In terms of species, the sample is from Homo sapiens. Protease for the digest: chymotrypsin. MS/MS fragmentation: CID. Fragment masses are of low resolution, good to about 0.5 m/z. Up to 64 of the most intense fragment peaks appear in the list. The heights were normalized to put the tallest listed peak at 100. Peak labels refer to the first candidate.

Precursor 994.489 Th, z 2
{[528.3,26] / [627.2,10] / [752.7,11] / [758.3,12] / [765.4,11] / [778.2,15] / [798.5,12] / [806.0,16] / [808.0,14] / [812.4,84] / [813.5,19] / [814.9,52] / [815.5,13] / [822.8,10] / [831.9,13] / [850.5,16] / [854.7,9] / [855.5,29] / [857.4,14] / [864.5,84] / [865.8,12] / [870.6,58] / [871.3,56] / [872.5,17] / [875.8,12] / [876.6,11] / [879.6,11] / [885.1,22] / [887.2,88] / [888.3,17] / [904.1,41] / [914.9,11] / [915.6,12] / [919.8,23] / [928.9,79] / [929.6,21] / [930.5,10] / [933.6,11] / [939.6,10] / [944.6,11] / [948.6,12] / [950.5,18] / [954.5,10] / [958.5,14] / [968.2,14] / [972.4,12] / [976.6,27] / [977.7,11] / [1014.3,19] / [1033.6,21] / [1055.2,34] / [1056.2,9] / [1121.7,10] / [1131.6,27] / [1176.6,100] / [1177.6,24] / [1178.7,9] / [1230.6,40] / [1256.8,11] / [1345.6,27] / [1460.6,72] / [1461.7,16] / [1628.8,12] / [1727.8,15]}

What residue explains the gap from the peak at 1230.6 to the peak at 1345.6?
For a gap of 115.0, the match is aspartate (D), with residue mass 115.0.

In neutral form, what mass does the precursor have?
Computed: 1986.963 Da. Method: (m/z − 1.00728) × 2.

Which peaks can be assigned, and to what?
528.3,y5
758.3,y7
814.9,b16++
831.9,y16++
857.4,y8
864.5,b17++
928.9,b18++
1131.6,b11
1230.6,b12
1345.6,b13
1460.6,b14
1461.7,b14 isotope
1628.8,b16
1727.8,b17

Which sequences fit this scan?
* VLISSGKSDDEVDDPAVEL (prob. 0.99)

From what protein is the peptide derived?
Collagen alpha-3(VI) chain (COL6A3, P12111), residues 1341 to 1359.

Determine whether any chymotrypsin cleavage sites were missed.
Uncut after L2; total 1.